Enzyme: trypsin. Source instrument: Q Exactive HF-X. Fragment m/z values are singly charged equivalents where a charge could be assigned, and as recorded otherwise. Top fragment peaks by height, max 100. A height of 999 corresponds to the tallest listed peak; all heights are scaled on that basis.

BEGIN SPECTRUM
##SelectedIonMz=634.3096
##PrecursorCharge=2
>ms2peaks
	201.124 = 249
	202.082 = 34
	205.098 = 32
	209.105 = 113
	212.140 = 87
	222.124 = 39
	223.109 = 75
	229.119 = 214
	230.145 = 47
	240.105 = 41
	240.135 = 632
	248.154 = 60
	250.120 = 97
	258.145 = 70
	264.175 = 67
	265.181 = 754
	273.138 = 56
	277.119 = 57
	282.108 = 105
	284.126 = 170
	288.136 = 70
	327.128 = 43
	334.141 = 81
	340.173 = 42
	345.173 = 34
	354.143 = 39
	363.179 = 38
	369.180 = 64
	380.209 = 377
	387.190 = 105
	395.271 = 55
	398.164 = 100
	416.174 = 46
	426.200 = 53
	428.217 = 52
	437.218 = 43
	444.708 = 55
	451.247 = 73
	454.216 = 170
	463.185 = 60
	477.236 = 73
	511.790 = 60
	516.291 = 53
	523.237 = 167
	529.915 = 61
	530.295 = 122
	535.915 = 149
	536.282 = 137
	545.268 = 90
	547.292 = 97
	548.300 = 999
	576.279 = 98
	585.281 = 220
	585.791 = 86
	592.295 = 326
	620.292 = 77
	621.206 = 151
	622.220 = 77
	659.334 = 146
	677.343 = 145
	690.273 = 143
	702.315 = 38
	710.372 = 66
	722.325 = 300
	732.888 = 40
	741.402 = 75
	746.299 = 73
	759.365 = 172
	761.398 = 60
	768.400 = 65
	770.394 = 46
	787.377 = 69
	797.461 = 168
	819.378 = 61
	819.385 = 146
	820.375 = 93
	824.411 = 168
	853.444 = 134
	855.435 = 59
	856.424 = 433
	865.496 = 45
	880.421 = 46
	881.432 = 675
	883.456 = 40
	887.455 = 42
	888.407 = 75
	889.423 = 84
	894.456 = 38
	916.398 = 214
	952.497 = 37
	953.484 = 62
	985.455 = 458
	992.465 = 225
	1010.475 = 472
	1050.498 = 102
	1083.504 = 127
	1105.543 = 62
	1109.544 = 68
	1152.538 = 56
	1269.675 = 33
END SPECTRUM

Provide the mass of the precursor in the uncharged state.
Subtract 1.00728 from the m/z and multiply the result by 2: 1266.605 Da.

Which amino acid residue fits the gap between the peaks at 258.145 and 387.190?
Delta = 129.045; match: glutamate (E) (residue mass 129.043).

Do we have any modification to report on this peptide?
Yes. Mods: a SILAC label on K12.

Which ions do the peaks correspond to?
548.300: y5
265.181: y2
881.432: y8
240.135: b3-18
1010.475: y9
380.209: y3
201.124: internal TV
992.465: y9-18
229.119: internal VE
284.126: internal PAD
824.411: y7
659.334: y6-18
677.343: y6
387.190: b4
334.141: internal EGF
888.407: b9
451.247: y4
258.145: b3
1109.544: y10
369.180: b4-18
463.185: internal EGFE
248.154: y2-17
277.119: internal FE
426.200: b5-18
702.315: b7-18
363.179: y3-17
205.098: internal GF

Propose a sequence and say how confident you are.
GTVEGFEPADNK[Label:2H(4)]
Est. probability: 0.99

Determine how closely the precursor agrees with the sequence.
The calculated m/z comes out at 634.3088, for an error of +1.3 ppm.